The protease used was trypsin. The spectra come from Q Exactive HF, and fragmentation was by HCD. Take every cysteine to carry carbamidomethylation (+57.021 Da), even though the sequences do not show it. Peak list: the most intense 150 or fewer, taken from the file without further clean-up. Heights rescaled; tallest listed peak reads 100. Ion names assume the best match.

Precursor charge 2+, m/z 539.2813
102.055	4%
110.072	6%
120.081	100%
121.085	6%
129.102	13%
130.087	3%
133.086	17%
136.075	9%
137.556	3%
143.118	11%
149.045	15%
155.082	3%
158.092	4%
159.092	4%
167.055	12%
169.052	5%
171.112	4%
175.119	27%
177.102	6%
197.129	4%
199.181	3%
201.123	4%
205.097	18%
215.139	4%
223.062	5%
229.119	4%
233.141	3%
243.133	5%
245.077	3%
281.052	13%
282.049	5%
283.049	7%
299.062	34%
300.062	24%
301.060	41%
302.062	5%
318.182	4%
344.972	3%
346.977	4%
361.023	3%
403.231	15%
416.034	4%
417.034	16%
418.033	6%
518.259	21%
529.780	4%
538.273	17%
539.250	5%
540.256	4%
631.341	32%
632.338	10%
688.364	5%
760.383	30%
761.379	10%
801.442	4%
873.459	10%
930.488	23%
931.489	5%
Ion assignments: y1 +R (175.119), y3 +LD (403.231), y4 +D (518.259), y5 +L (631.341), y6 +E (760.383), y8 +GL (930.488), b2 +FG (205.097), b3 +L (318.182), y1-NH3 (158.092), a2 (177.102), int GL-CO (143.118), int GL (171.112), int LD-CO (201.123), int LE-CO (215.139), int LD (229.119), int LE (243.133), imm(E) (102.055), imm(F) (120.081), imm(F) isotope (121.085), y5 isotope (632.338), y8 isotope (931.489)
What it could be:
1. FGLELDLDR (confidence 0.99)
Mods: none
Elemental formula: C48H76N12O16
Bonds covered: 7 of 8
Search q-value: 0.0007